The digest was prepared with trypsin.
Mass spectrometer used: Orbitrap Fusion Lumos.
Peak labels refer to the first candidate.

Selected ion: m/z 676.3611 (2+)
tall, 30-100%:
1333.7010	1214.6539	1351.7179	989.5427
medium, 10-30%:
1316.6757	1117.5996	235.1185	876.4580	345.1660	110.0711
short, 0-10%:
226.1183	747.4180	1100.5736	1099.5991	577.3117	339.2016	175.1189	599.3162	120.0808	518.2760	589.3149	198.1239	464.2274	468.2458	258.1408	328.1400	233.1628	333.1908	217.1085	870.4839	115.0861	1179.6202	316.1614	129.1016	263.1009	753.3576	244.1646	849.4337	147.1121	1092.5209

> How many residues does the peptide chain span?
12 residues in total.

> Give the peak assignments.
y1 at 175.1189, y3 at 333.1908, y4 at 464.2274, y5 at 577.3117, y7 at 747.4180, y8 at 876.4580, y9 at 989.5427, y10 at 1117.5996, y11 at 1214.6539, b2 at 235.1185, y3-NH3 at 316.1614, y10-H2O at 1099.5991, y10-NH3 at 1100.5736, y11-NH3^2 at 599.3162, b2-H2O at 217.1085, b3-H2O at 345.1660, b8-H2O at 870.4839, precursor at 1351.7179, internal PQ-CO at 198.1239, internal PQ at 226.1183, internal PQL at 339.2016, internal PQLE at 468.2458, immonium H at 110.0711

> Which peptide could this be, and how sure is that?
  HPQLEAVLMGTR - 99%

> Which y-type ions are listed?
y1, y3, y4, y5, y7, y8, y9, y10 and y11.

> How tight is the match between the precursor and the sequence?
Error -0.1 ppm vs. calculated m/z 676.3612.